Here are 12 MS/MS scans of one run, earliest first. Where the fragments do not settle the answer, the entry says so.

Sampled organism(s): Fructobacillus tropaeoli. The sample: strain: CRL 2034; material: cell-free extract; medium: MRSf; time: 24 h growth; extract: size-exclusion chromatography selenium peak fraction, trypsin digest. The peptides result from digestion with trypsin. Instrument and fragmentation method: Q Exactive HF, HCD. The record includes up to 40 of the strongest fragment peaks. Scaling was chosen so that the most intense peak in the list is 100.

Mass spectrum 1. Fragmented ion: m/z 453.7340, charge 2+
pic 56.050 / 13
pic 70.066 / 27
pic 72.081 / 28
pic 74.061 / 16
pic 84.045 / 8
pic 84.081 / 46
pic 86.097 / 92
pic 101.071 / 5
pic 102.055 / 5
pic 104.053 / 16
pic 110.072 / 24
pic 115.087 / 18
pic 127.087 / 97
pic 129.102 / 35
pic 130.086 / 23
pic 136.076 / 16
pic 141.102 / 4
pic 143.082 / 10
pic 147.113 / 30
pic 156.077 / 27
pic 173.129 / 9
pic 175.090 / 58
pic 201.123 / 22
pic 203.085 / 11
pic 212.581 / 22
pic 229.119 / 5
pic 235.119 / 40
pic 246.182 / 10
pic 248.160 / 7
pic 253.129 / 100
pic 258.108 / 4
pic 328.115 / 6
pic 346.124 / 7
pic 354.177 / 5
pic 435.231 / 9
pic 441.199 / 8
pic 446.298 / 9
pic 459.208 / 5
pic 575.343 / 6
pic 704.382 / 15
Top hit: AMEESLVK
Est. probability: 0.99
Fragment annotation:
147.113,y1+
246.182,y2+
446.298,y4+
575.343,y5+
704.382,y6+
203.085,b2+
129.102,y1-H2O+
130.086,y1-NH3+
175.090,a2+
328.115,internal-EES-H2O
346.124,internal-EES
459.208,internal-EESL
72.081,immonium V
84.045,immonium E-H2O
84.081,immonium K-NH3
86.097,immonium L/I
102.055,immonium E
104.053,immonium M

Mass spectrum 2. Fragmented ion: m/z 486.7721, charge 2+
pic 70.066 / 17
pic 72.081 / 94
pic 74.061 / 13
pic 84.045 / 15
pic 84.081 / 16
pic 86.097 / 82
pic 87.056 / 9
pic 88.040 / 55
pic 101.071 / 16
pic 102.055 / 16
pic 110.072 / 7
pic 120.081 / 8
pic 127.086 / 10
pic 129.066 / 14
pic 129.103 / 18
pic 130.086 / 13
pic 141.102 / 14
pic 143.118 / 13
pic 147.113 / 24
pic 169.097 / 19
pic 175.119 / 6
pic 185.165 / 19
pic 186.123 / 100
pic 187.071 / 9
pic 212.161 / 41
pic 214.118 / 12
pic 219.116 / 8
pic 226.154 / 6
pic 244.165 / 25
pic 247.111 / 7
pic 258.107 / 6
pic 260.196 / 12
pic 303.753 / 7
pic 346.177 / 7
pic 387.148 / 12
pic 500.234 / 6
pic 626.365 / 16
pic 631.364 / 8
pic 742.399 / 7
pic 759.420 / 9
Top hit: NVQEEIIK
Est. probability: 0.98
Fragment annotation:
147.113,y1+
260.196,y2+
631.364,y5+
759.420,y6+
214.118,b2+
129.103,y1-H2O+
130.086,y1-NH3+
742.399,y6-NH3+
87.056,a1+
186.123,a2+
258.107,internal-QE
387.148,internal-QEE
500.234,internal-QEEI
72.081,immonium V
84.045,immonium E-H2O
84.081,immonium K-NH3
86.097,immonium L/I
101.071,immonium Q
102.055,immonium E

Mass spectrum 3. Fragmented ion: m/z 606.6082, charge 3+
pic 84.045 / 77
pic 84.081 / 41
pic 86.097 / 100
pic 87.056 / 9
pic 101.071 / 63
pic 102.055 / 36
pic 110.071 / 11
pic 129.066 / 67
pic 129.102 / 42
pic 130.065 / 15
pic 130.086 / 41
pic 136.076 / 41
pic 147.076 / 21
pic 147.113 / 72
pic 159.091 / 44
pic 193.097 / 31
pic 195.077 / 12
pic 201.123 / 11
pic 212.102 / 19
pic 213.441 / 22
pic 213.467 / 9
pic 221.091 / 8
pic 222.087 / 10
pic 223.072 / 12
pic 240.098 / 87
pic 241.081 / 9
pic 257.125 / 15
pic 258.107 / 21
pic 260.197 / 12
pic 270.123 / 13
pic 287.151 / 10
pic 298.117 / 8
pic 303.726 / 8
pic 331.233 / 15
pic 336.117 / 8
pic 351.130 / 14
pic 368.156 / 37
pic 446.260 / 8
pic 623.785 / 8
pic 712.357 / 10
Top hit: EQQWGYDQAHEDAIK
Est. probability: 0.99
Fragment annotation:
147.113,y1+
260.197,y2+
331.233,y3+
446.260,y4+
712.357,y6+
623.785,y11++
258.107,b2+
129.102,y1-H2O+
130.086,y1-NH3+
240.098,b2-H2O+
241.081,b2-NH3+
368.156,b3-H2O+
102.055,a1+
193.097,internal-GY-CO
221.091,internal-GY
257.125,internal-QQ
336.117,internal-GYD
84.045,immonium E-H2O
84.081,immonium K-NH3
86.097,immonium L/I
101.071,immonium Q
110.071,immonium H
136.076,immonium Y
159.091,immonium W

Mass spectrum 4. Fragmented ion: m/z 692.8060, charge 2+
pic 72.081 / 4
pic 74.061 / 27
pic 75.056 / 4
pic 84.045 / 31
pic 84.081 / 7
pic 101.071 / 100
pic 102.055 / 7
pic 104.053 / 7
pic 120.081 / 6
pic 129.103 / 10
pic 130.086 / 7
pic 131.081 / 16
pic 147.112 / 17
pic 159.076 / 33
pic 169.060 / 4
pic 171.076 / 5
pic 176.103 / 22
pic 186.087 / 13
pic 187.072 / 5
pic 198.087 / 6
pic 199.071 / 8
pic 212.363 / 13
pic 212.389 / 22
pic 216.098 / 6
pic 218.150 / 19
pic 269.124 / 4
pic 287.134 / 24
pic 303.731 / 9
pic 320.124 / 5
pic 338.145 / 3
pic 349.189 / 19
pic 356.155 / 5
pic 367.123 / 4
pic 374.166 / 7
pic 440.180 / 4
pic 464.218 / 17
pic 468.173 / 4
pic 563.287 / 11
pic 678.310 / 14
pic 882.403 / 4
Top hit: TGQSEGFDVDMAK
Est. probability: 0.99
Fragment annotation:
147.112,y1+
218.150,y2+
349.189,y3+
464.218,y4+
563.287,y5+
678.310,y6+
882.403,y8+
159.076,b2+
287.134,b3+
374.166,b4+
129.103,y1-H2O+
130.086,y1-NH3+
269.124,b3-H2O+
356.155,b4-H2O+
74.061,a1+
131.081,a2+
169.060,internal-EG-H2O
186.087,internal-GQ
187.072,internal-EG
198.087,internal-QS-H2O
216.098,internal-QS
320.124,internal-GFD
72.081,immonium V
84.045,immonium E-H2O
84.081,immonium K-NH3
101.071,immonium Q
102.055,immonium E
104.053,immonium M
120.081,immonium F

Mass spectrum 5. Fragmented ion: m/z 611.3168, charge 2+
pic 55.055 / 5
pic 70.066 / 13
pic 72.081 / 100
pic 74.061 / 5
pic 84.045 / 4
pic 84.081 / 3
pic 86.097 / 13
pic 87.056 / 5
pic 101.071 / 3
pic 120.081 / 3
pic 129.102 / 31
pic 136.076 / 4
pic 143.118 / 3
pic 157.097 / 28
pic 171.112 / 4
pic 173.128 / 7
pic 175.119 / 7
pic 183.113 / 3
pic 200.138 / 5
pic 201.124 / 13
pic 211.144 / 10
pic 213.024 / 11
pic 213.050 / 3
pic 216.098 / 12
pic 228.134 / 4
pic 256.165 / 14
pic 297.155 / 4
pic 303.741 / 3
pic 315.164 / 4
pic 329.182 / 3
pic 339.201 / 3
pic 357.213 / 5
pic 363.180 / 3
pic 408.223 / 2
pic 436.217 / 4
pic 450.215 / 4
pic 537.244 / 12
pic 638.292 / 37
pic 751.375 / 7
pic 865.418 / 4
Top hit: GVVTNITSSGMR
Est. probability: 0.99
Fragment annotation:
175.119,y1+
363.180,y3+
450.215,y4+
537.244,y5+
638.292,y6+
751.375,y7+
865.418,y8+
157.097,b2+
256.165,b3+
357.213,b4+
339.201,b4-H2O+
129.102,a2+
173.128,internal-VT-CO
183.113,internal-VT-H2O
200.138,internal-NI-CO
201.124,internal-VT
216.098,internal-TN
228.134,internal-NI
297.155,internal-VTN-H2O
315.164,internal-VTN
329.182,internal-TNI
72.081,immonium V
74.061,immonium T
86.097,immonium L/I
87.056,immonium N

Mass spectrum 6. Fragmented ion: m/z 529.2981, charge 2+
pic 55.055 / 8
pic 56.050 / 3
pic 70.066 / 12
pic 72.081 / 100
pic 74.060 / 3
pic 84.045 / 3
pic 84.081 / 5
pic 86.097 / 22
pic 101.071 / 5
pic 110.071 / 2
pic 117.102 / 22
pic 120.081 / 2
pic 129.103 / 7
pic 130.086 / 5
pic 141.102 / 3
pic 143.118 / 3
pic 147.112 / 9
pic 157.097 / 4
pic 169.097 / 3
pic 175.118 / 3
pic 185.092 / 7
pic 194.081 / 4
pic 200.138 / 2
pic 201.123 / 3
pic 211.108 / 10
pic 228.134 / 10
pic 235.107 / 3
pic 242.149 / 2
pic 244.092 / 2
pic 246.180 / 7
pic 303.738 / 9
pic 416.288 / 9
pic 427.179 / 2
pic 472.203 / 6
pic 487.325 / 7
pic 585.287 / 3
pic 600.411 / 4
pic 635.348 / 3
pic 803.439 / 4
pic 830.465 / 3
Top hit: VQDDLAGIVK
Est. probability: 0.99
Fragment annotation:
147.112,y1+
246.180,y2+
416.288,y4+
487.325,y5+
600.411,y6+
830.465,y8+
228.134,b2+
129.103,y1-H2O+
130.086,y1-NH3+
211.108,b2-NH3+
200.138,a2+
242.149,internal-LAG
244.092,internal-QD
472.203,internal-QDDL
72.081,immonium V
84.045,immonium Q-NH3
84.081,immonium K-NH3
86.097,immonium L/I
101.071,immonium Q

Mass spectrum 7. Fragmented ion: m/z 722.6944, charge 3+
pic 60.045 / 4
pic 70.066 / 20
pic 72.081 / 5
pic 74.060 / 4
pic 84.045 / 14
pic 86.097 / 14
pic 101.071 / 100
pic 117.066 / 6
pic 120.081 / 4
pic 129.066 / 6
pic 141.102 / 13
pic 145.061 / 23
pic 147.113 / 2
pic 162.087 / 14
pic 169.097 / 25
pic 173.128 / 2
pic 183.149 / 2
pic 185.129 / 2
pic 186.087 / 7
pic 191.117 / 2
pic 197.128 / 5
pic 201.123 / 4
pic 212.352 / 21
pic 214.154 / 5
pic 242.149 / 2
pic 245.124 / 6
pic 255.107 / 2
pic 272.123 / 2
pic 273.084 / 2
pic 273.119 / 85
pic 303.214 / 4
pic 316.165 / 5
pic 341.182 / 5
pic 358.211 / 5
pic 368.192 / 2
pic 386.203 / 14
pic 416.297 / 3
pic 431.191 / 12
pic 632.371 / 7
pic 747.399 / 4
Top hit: SGQLPAFDSTNTTVDSEIRK
Est. probability: 0.90
Fragment annotation:
147.113,y1+
74.060,y1++
303.214,y2+
416.297,y3+
632.371,y5+
747.399,y6+
145.061,b2+
273.119,b3+
386.203,b4+
255.107,b3-H2O+
368.192,b4-H2O+
60.045,a1+
117.066,a2+
245.124,a3+
358.211,a4+
141.102,internal-PA-CO
169.097,internal-PA
173.128,internal-TV-CO
186.087,internal-GQ
201.123,internal-TV
214.154,internal-QL-CO
242.149,internal-QL
316.165,internal-PAF
431.191,internal-PAFD
70.066,immonium P
72.081,immonium V
84.045,immonium E-H2O
86.097,immonium L/I
101.071,immonium Q
120.081,immonium F

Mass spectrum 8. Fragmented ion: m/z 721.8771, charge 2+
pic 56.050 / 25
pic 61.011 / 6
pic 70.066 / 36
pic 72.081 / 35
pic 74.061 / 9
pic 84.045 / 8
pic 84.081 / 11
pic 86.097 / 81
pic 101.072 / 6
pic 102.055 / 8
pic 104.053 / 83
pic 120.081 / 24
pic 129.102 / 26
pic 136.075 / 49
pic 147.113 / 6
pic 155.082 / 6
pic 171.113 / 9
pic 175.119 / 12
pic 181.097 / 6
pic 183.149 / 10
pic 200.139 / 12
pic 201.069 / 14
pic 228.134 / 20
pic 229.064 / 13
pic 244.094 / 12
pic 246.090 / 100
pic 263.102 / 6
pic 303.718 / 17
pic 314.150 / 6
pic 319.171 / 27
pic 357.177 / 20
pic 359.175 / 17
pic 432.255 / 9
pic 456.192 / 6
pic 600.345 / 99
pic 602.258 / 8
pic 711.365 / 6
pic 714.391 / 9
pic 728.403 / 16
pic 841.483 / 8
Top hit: MNLNELQPALGSR
Est. probability: 0.99
Fragment annotation:
175.119,y1+
319.171,y3+
432.255,y4+
600.345,y6+
728.403,y7+
841.483,y8+
246.090,b2+
359.175,b3+
602.258,b5+
229.064,b2-NH3+
456.192,b4-NH3+
171.113,internal-LG
200.139,internal-NL-CO
228.134,internal-NL
244.094,internal-NE
357.177,internal-LNE
70.066,immonium P
84.045,immonium E-H2O
86.097,immonium L/I
101.072,immonium Q
102.055,immonium E
104.053,immonium M

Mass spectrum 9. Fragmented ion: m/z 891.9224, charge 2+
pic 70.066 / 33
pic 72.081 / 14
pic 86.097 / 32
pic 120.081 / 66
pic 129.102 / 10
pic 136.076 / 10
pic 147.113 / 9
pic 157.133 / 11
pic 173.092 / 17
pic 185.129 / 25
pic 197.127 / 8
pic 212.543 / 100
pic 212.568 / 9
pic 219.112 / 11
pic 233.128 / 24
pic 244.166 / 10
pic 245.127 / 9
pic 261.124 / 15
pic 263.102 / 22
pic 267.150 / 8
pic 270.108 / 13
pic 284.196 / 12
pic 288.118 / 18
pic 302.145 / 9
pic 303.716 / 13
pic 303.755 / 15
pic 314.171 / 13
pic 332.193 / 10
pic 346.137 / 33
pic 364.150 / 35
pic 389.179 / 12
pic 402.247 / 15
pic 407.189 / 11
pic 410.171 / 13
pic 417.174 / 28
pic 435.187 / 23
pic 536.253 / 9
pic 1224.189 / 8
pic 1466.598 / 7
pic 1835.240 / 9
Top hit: FDTAFPYPETPDQVR
Est. probability: 0.90
Fragment annotation:
402.247,y3+
263.102,b2+
364.150,b3+
435.187,b4+
346.137,b3-H2O+
417.174,b4-H2O+
407.189,a4+
270.108,internal-DTA-H2O
288.118,internal-DTA
70.066,immonium P
72.081,immonium V
120.081,immonium F
136.076,immonium Y

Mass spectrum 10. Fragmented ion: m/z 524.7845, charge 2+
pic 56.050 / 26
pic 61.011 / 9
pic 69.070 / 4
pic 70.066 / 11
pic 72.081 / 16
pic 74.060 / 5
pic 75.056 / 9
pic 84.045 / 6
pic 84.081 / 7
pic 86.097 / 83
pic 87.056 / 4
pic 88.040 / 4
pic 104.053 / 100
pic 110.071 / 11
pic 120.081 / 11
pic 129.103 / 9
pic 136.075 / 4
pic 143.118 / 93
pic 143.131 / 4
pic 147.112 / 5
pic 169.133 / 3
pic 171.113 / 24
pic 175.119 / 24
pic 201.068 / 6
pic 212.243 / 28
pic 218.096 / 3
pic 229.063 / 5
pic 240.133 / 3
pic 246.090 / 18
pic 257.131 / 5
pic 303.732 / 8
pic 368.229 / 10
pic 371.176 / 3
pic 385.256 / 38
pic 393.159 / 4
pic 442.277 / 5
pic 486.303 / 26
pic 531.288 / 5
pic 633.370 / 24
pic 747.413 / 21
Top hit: GIMNFTPLR
Est. probability: 0.99
Fragment annotation:
175.119,y1+
385.256,y3+
486.303,y4+
633.370,y5+
747.413,y6+
171.113,b2+
368.229,y3-NH3+
143.118,a2+
218.096,internal-MN-CO
246.090,internal-MN
393.159,internal-MNF
70.066,immonium P
74.060,immonium T
86.097,immonium L/I
87.056,immonium N
104.053,immonium M
120.081,immonium F

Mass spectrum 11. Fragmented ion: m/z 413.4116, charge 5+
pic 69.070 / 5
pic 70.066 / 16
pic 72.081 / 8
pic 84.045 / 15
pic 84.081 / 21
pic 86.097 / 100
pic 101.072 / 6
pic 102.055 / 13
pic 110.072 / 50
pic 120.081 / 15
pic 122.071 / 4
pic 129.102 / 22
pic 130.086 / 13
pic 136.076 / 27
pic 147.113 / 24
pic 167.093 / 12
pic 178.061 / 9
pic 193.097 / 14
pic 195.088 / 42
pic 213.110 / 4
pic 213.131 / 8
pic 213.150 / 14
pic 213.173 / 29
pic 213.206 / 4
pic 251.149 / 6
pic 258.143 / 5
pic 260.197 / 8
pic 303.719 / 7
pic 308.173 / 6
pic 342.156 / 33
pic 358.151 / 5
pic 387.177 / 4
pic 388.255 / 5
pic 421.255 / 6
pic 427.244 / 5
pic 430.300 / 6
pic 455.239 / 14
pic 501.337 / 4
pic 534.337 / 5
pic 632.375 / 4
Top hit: GHFLAGYGHPEAGHIMIQK
Est. probability: 0.90
Fragment annotation:
147.113,y1+
388.255,y3+
632.375,y5+
195.088,b2+
342.156,b3+
455.239,b4+
129.102,y1-H2O+
130.086,y1-NH3+
258.143,y2-NH3+
167.093,a2+
427.244,a4+
251.149,internal-HI
358.151,internal-YGH
70.066,immonium P
84.045,immonium E-H2O
84.081,immonium K-NH3
86.097,immonium L/I
101.072,immonium Q
102.055,immonium E
110.072,immonium H
120.081,immonium F
136.076,immonium Y
Probably mixed in: GIHLLAEAGLIK, 3+, precursor 412.25. Ions: y2+ 260.197, b3+ 308.173, b4+ 421.255, y4+ 430.300, y5+ 501.337, b5+ 534.337

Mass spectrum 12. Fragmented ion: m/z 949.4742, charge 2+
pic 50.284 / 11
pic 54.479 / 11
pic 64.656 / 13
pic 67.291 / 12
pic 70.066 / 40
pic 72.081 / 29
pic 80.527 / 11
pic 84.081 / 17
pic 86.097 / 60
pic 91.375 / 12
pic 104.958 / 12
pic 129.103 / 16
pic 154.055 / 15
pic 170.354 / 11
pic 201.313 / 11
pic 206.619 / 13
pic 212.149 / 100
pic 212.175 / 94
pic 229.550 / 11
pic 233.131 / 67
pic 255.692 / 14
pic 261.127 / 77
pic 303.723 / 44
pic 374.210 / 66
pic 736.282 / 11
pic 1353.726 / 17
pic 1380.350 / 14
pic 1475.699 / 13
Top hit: M[Oxidation]ILPDSTSLLDYMLNR
Est. probability: 0.60
Fragment annotation:
261.127,b2+
374.210,b3+
233.131,a2+
70.066,immonium P
86.097,immonium L/I